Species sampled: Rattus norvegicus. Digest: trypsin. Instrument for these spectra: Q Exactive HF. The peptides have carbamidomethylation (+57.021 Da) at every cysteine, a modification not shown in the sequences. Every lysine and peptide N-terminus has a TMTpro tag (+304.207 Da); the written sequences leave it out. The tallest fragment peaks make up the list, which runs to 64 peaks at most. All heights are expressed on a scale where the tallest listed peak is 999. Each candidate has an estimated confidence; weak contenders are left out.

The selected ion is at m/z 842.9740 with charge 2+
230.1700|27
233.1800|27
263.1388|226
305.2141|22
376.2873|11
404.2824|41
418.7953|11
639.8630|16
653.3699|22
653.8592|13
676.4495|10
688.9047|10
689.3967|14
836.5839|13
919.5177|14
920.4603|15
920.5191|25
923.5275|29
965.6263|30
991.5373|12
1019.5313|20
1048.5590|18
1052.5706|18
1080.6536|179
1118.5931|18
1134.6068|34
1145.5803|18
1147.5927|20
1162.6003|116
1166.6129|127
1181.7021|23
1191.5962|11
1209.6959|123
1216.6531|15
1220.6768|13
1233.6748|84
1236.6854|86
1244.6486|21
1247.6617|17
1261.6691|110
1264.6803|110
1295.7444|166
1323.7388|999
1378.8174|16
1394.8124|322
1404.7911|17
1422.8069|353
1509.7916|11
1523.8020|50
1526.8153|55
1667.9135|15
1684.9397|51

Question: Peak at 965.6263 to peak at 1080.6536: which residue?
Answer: The interval measures 115.0273 and matches aspartate (D), residue mass 115.0269.

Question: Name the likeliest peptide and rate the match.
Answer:
* VKEDENVPF	secure

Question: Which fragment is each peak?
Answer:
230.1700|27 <?>
233.1800|27 <?>
263.1388|226 <y2>
305.2141|22 <tag ion>
376.2873|11 <a1>
404.2824|41 <b1>
418.7953|11 <?>
639.8630|16 <?>
653.3699|22 <b6-H2O^2+>
653.8592|13 <b6-NH3^2+>
676.4495|10 <?>
688.9047|10 <?>
689.3967|14 <?>
836.5839|13 <b2>
919.5177|14 <?>
920.4603|15 <?>
920.5191|25 <?>
923.5275|29 <?>
965.6263|30 <b3>
991.5373|12 <?>
1019.5313|20 <?>
1048.5590|18 <?>
1052.5706|18 <?>
1080.6536|179 <b4>
1118.5931|18 <?>
1134.6068|34 <?>
1145.5803|18 <?>
1147.5927|20 <?>
1162.6003|116 <?>
1166.6129|127 <?>
1181.7021|23 <a5>
1191.5962|11 <?>
1209.6959|123 <b5>
1216.6531|15 <?>
1220.6768|13 <?>
1233.6748|84 <?>
1236.6854|86 <?>
1244.6486|21 <?>
1247.6617|17 <?>
1261.6691|110 <?>
1264.6803|110 <?>
1295.7444|166 <a6>
1323.7388|999 <b6>
1378.8174|16 <?>
1394.8124|322 <a7>
1404.7911|17 <b7-H2O>
1422.8069|353 <b7>
1509.7916|11 <?>
1523.8020|50 <?>
1526.8153|55 <?>
1667.9135|15 <?>
1684.9397|51 <p>

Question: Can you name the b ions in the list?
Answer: b1, b2, b3, b4, b5, b6 and b7.

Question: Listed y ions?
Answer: y2.

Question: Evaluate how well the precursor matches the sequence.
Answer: That is an error of +0.3 ppm, since the calculated m/z is 842.9737.

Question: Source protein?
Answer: Ras-related protein Ral-A (Rala, P63322), residues 114 to 122.